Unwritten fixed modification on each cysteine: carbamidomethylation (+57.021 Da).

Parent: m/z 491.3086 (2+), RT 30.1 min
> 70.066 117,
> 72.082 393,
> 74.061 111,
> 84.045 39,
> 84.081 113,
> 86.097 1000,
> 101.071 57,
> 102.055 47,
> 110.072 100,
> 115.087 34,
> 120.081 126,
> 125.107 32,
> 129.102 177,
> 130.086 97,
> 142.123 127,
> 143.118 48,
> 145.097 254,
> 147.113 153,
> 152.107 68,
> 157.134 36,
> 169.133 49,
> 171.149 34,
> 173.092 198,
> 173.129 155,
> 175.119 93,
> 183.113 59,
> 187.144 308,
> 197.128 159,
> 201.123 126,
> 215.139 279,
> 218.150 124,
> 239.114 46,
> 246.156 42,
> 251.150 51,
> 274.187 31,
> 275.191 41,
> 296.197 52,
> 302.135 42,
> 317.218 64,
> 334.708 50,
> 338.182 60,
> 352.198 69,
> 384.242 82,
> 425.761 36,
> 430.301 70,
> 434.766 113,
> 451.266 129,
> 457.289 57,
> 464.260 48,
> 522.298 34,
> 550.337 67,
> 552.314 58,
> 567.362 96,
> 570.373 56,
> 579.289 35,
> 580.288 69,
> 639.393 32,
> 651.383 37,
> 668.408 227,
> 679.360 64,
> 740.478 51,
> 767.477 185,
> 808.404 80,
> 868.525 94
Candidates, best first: {"LTVTHLVAK": 0.99}
Molecular formula: C45H80N12O12 | Precursor error: +0.8 ppm | Matched intensity: 68% | Bonds covered: 8 of 8 | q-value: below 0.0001 | Measured neutral mass: 980.603 Da | Order not shown by the fragments: none
Peak labels:
> 70.066 117 ?,
> 72.082 393 imm(V),
> 74.061 111 imm(T),
> 84.045 39 ?,
> 84.081 113 imm(K-NH3),
> 86.097 1000 imm(L/I),
> 101.071 57 ?,
> 102.055 47 ?,
> 110.072 100 imm(H),
> 115.087 34 ?,
> 120.081 126 ?,
> 125.107 32 ?,
> 129.102 177 y1-H2O,
> 130.086 97 y1-NH3,
> 142.123 127 ?,
> 143.118 48 ?,
> 145.097 254 ?,
> 147.113 153 y1,
> 152.107 68 ?,
> 157.134 36 ?,
> 169.133 49 ?,
> 171.149 34 ?,
> 173.092 198 ?,
> 173.129 155 ?,
> 175.119 93 ?,
> 183.113 59 ?,
> 187.144 308 a2,
> 197.128 159 b2-H2O,
> 201.123 126 y2-NH3,
> 215.139 279 b2,
> 218.150 124 y2,
> 239.114 46 TH internal,
> 246.156 42 ?,
> 251.150 51 HL internal,
> 274.187 31 ?,
> 275.191 41 ?,
> 296.197 52 b3-H2O,
> 302.135 42 ?,
> 317.218 64 y3,
> 334.708 50 y6++,
> 338.182 60 VTH internal,
> 352.198 69 THL internal,
> 384.242 82 y7++,
> 425.761 36 y8-H2O++,
> 430.301 70 y4,
> 434.766 113 y8++,
> 451.266 129 VTHL internal,
> 457.289 57 ?,
> 464.260 48 ?,
> 522.298 34 ?,
> 550.337 67 y5-NH3,
> 552.314 58 b5,
> 567.362 96 y5,
> 570.373 56 ?,
> 579.289 35 ?,
> 580.288 69 ?,
> 639.393 32 ?,
> 651.383 37 y6-NH3,
> 668.408 227 y6,
> 679.360 64 ?,
> 740.478 51 ?,
> 767.477 185 y7,
> 808.404 80 ?,
> 868.525 94 y8

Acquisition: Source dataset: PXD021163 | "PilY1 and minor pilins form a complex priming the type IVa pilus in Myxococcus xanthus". The sample was prepared from Myxococcus xanthus DK 1622. Recorded for this sample: strain: DK1622 derivative. Cleaved with trypsin. What were the spectra measured on? Q Exactive.